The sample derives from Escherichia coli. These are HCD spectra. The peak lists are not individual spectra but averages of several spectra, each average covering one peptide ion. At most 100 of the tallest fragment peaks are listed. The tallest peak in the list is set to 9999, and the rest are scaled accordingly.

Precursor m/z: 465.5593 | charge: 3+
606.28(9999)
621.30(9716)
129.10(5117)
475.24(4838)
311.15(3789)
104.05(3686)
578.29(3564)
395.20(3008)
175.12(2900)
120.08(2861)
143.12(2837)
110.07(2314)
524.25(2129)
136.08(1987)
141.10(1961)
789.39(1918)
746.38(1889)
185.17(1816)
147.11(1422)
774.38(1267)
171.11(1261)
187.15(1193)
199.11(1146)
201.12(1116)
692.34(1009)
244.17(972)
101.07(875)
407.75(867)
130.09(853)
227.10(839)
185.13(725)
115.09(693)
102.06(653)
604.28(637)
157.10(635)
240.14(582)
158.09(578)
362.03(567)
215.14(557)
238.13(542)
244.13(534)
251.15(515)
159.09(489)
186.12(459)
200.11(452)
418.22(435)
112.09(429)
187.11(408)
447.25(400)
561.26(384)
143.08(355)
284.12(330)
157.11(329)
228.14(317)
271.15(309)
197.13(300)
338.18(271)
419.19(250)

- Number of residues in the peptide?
  12 residues in total.

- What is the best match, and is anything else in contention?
  RNFGMPAPEGYR 0.99

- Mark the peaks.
  imm. E at 102.06, imm. M at 104.05, imm. R-NH3 at 112.09, imm. F at 120.08, y1-H2O at 157.11, y1-NH3 at 158.09, y1 at 175.12, internal-PE-CO at 199.11, internal-PE at 227.10, b4++ at 238.13, b2 at 271.15, internal-PEG at 284.12, y5++ at 311.15, y2 at 338.18, y3 at 395.20, b3 at 418.22, a4 at 447.25, b4 at 475.24, y4 at 524.25, a5 at 578.29, y5-NH3 at 604.28, b5 at 606.28, y5 at 621.30, y6 at 692.34, a7 at 746.38, b7 at 774.38, y7 at 789.39